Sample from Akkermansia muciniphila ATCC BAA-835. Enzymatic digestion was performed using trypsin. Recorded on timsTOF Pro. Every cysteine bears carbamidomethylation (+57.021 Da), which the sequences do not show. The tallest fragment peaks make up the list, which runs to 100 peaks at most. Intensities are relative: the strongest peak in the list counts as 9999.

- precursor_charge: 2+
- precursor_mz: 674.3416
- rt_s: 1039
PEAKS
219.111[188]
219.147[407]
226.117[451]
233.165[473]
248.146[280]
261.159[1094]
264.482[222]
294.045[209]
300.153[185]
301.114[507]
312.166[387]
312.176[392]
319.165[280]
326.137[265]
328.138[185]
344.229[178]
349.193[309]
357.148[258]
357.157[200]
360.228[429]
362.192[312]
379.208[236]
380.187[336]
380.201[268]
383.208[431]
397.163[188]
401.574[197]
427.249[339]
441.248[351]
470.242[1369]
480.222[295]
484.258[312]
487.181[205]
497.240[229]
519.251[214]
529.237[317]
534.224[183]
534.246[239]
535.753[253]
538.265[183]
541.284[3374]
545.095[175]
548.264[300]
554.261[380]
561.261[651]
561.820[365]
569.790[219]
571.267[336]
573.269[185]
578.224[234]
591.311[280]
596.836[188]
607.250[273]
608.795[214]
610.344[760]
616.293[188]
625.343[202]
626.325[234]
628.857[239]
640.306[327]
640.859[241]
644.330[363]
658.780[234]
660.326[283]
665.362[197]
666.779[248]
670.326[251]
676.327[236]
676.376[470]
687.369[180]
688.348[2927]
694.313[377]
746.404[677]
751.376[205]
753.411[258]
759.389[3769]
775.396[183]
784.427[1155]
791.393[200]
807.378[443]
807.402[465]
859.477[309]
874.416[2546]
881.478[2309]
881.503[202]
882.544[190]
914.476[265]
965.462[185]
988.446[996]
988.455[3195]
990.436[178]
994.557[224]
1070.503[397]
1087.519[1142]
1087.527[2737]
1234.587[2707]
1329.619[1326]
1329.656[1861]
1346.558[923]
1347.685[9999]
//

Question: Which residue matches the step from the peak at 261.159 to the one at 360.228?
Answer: The peaks are 99.069 apart, matching valine (V) with residue mass 99.068.

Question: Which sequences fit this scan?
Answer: LFVNDAFGTAHR
Confidence: 0.99
Alternative assignments: n/a

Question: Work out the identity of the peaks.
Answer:
- a2, 233.165
- b2, 261.159
- int. NDA, 301.114
- y2, 312.176
- b3, 360.228
- y7^2, 380.201
- y3, 383.208
- y4, 484.258
- y10-17^2, 535.753
- y5, 541.284
- y11-18^2, 608.795
- b6, 660.326
- y6, 688.348
- y7, 759.389
- b7, 807.402
- y8, 874.416
- b9, 965.462
- y9, 988.455
- y10-17, 1070.503
- y10, 1087.527
- y11, 1234.587

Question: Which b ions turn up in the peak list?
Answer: b2, b3, b6, b7 and b9.

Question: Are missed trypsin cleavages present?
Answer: No missed cleavages.

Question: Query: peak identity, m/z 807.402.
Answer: m/z 807.402 corresponds to b7, i.e. the first 7 residues (LFVNDAF), charge 1+.